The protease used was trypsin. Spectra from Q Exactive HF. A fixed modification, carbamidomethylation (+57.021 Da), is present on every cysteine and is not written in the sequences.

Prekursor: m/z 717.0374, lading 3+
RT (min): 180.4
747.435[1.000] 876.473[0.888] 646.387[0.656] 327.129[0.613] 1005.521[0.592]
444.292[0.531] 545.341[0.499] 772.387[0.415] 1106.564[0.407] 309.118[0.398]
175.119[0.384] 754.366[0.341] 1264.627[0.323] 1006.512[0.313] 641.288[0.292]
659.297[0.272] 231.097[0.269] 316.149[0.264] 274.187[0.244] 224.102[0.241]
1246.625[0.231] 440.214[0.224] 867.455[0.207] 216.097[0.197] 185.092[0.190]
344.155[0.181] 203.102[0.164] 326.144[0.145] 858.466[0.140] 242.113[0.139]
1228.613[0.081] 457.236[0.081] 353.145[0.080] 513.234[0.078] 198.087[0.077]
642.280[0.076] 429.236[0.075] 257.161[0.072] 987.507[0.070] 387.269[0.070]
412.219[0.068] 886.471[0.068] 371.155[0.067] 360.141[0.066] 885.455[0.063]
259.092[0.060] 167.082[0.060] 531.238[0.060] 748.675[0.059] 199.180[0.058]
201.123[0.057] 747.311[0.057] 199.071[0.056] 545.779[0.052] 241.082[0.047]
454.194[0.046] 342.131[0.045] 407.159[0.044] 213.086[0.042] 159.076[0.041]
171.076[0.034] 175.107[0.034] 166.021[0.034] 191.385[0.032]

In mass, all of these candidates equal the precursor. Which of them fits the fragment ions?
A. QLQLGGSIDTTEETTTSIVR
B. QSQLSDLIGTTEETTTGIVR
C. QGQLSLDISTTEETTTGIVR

Choose B, QSQLSDLIGTTEETTTGIVR. In terms of matched b and y ions, the counts are 3 for A, 17 for B and 10 for C.

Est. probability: 0.99
Annotated peaks: 747.435 -> y7, 876.473 -> y8, 646.387 -> y6, 327.129 -> b3-NH3, 1005.521 -> y9, 444.292 -> y4, 545.341 -> y5, 772.387 -> b7, 1106.564 -> y10, 175.119 -> y1, 754.366 -> b7-H2O, 1264.627 -> y12, 641.288 -> b6-H2O, 659.297 -> b6, 231.097 -> internal TE, 316.149 -> internal LSD, 274.187 -> y2, 1246.625 -> y12-H2O, 440.214 -> b4-NH3, 867.455 -> b8-H2O, 216.097 -> b2, 185.092 -> internal TT-H2O, 344.155 -> b3, 203.102 -> internal TT, 326.144 -> b3-H2O, 858.466 -> y8-H2O, 457.236 -> b4, 198.087 -> b2-H2O, 642.280 -> b6-NH3, 429.236 -> internal LSDL, 257.161 -> y2-NH3, 987.507 -> y9-H2O, 387.269 -> y3, 360.141 -> internal TEE, 885.455 -> b8, 259.092 -> internal EE, 201.123 -> internal LS, 199.071 -> b2-NH3, 241.082 -> internal EE-H2O, 342.131 -> internal TEE-H2O, 213.086 -> internal TE-H2O, 159.076 -> internal GT, 175.107 -> internal TT-CO